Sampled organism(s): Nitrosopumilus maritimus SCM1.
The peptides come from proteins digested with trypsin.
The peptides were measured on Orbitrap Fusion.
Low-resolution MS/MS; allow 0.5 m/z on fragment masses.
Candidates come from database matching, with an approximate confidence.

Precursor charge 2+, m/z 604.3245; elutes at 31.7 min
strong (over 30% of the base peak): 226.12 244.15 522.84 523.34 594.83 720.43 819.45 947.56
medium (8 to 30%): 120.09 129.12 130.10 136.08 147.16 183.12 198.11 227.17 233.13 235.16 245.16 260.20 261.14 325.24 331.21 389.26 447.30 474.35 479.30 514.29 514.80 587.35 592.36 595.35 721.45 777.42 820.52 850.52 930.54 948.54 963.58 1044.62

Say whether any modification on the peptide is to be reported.
No, nothing to report.

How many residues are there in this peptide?
10 residues in total.

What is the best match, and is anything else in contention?
YPQVMDLTIK
ID confidence: 99%

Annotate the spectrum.
y1+ = 147.16, y2+ = 260.20, y4+ = 474.35, y6+ = 720.43, y7+ = 819.45, y8+ = 947.56, y9+ = 1044.62, y9++ = 522.84, b2+ = 261.14, b3+ = 389.26, y1-H2O+ = 129.12, a2+ = 233.13, y8-NH3+ or b8-H2O+ = 930.54, precursor-H2O++ = 594.83, y7+ M+1 = 820.52